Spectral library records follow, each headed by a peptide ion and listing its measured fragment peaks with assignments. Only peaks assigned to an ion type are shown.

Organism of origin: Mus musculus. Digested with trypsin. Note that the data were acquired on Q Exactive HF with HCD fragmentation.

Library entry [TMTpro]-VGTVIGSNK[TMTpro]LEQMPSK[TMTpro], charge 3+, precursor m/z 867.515
> [635.405,100] = y3
> [404.283,43] = b1
> [305.214,39] = whole tag
> [451.320,37] = y1
> [661.421,30] = b4
> [562.352,28] = b3
> [376.288,24] = a1
> [774.505,21] = b5
> [766.446,21] = y4
> [918.049,14] = b12 2+
> [461.304,13] = b2
> [538.352,12] = y2
> [732.955,11] = b9 2+
> [633.426,10] = a4
> [643.410,10] = b4-H2O
> [544.342,8] = b3-H2O
> [854.019,7] = b11 2+
> [877.476,7] = y5-NH3
> [1023.546,7] = y6
> [617.395,6] = y3-H2O
> [789.499,6] = b10 2+
> [894.503,6] = y5
> [534.358,6] = a3
> [831.527,6] = b6
> [1136.630,5] = y7
> [1032.602,4] = b8
> [1005.534,3] = y6-H2O
> [691.408,3] = int GSNK[TMTpro]
> [746.510,3] = a5
> [1551.917,2] = y8-NH3
How sure: confident, 99%

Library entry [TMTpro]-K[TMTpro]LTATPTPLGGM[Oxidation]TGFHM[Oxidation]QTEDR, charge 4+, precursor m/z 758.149
> [562.371,100] = b5 2+
> [661.421,65] = b7 2+
> [175.119,64] = y1
> [731.332,56] = y6-CH4SO
> [511.847,47] = b4 2+
> [290.146,40] = y2
> [868.391,32] = y7-CH4SO
> [476.328,29] = b3 2+
> [553.365,29] = b5-H2O 2+
> [652.416,29] = b7-H2O 2+
> [183.149,27] = int PL-CO
> [369.262,22] = b1 2+
> [648.295,22] = y5
> [1072.482,21] = y9-CH4SO
> [425.804,18] = b2 2+
> [434.699,17] = y7-CH4SO 2+
> [520.237,16] = y4
> [1173.529,15] = y10-CH4SO
> [305.215,15] = whole tag
> [1123.735,14] = b5
> [795.330,13] = y6
> [268.166,11] = int PLG
> [419.189,11] = y3
> [631.267,11] = y5-NH3
> [171.113,10] = int LG
> [823.512,10] = b11 2+
> [737.517,10] = b1
> [1015.462,10] = y8-CH4SO
> [199.108,10] = int TP
> [181.097,10] = int TP-H2O
> [211.144,10] = int PL
> [120.081,9] = imm. F
> [325.187,9] = int PLGG
> [1434.607,8] = y13-CH4SO
> [158.093,8] = y1-NH3
> [1022.688,7] = b4
> [466.699,7] = y7 2+
> [285.135,6] = int FH
> [766.992,6] = b9 2+ isotope
> [467.323,6] = b3-H2O 2+
> [630.284,6] = y5-H2O
> [766.490,6] = b9 2+
How sure: confident, 99%

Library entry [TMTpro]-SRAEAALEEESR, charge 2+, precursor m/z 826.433
> [262.151,100] = y2
> [175.119,49] = y1
> [817.921,45] = parent-NH3 2+
> [520.236,28] = y4
> [158.092,23] = y1-NH3
> [1362.721,23] = a10
> [391.194,21] = y3
> [1261.671,20] = b9
> [1132.628,20] = b8
> [904.438,18] = y8
> [817.427,17] = parent-H2O 2+
> [1233.674,17] = a9
> [748.428,17] = b4
> [1390.714,17] = b10
> [566.818,16] = b8 2+
> [305.214,15] = whole tag
> [245.125,14] = y2-NH3
> [1104.517,13] = y10
> [873.476,13] = b6-NH3
> [1104.633,13] = a8
> [631.339,12] = b9 2+
> [548.348,11] = b2
> [802.439,11] = b5-NH3
> [720.433,10] = a4
> [695.860,10] = b10 2+
> [731.400,9] = b4-NH3
> [392.247,9] = b1
> [502.297,7] = b7 2+
> [890.503,6] = b6
> [373.183,6] = y3-H2O
> [244.141,6] = y2-H2O
> [975.590,6] = a7
> [1003.585,6] = b7
> [502.226,6] = y4-H2O
How sure: confident, 99%